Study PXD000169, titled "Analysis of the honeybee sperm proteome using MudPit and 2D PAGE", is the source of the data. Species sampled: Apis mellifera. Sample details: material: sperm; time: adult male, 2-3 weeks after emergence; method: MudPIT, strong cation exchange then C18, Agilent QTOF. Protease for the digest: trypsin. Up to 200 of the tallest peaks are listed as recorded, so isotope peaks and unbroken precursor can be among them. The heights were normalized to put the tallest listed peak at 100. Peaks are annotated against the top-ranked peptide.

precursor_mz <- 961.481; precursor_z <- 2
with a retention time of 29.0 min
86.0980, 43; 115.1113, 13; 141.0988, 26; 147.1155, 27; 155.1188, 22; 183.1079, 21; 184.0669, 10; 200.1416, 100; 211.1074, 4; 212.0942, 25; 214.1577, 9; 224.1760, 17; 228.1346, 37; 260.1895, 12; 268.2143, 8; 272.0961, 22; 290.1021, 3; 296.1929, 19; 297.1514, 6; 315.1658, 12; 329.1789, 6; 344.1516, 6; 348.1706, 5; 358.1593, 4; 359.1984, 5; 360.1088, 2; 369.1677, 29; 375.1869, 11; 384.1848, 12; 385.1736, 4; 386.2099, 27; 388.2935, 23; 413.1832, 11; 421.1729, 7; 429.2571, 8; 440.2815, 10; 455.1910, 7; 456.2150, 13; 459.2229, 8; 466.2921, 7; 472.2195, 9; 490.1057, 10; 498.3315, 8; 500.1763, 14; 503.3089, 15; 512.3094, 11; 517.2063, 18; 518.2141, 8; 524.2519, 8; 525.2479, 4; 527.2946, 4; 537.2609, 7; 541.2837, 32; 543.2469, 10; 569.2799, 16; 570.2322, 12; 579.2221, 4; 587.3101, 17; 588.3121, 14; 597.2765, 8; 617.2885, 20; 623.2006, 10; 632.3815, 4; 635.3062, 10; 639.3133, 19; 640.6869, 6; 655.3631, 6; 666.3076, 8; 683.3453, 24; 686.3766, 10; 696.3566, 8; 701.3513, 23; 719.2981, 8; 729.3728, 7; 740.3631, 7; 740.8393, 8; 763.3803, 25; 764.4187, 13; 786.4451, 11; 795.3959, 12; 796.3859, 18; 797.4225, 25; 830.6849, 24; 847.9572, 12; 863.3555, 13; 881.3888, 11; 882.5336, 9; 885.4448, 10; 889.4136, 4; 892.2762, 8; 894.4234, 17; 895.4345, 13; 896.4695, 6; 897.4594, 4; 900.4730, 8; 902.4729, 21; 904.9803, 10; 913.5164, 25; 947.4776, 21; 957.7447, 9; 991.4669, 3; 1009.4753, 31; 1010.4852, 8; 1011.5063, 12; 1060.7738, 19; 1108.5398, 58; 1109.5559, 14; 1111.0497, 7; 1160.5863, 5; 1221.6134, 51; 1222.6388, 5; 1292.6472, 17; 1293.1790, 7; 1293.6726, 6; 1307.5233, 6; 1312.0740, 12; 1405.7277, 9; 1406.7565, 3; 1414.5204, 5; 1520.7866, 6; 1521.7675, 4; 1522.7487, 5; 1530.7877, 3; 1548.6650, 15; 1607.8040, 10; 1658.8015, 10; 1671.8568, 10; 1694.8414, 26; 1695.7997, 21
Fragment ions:
- 147.1155: y1
- 260.1895: y2
- 388.2935: y3
- 503.3089: y4
- 632.3815: y5
- 763.3803: y6
- 894.4234: y7
- 1009.4753: y8
- 1108.5398: y9
- 1221.6134: y10
- 1292.6472: y11
- 1405.7277: y12
- 1520.7866: y13
- 1607.8040: y14
- 1694.8414: y15
- 228.1346: b2
- 315.1658: b3
- 517.2063: b5
- 701.3513: b7
- 913.5164: b9
- 991.4669: y8-18
- 795.3959: y14-18^2+
- 211.1074: b2-17
- 297.1514: b3-18
- 384.1848: b4-18
- 385.1736: b4-17
- 683.3453: b7-18
- 797.4225: b8-17
- 896.4695: b9-17
- 1011.5063: b10-17
- 200.1416: a2
- 290.1021: int. SSD
- 459.2229: int. LVDM
- 86.0980: imm L/I
- 518.2141: b5 M+1
- 895.4345: y7 M+1
- 897.4594: b9-17 M+1
- 1010.4852: y8 M+1
- 1109.5559: y9 M+1
- 1521.7675: y13 M+1
- 1522.7487: y13 M+2
Hits:
* NISSDLALVDMMEDKLK [99%]
PTMs: none
Elemental formula: C81H140N20O29S2
Intensity explained: 43%
Protein: L-lactate dehydrogenase (LOC411188, A0A7M7TFA8)
Stretches of unproven order: N1-I2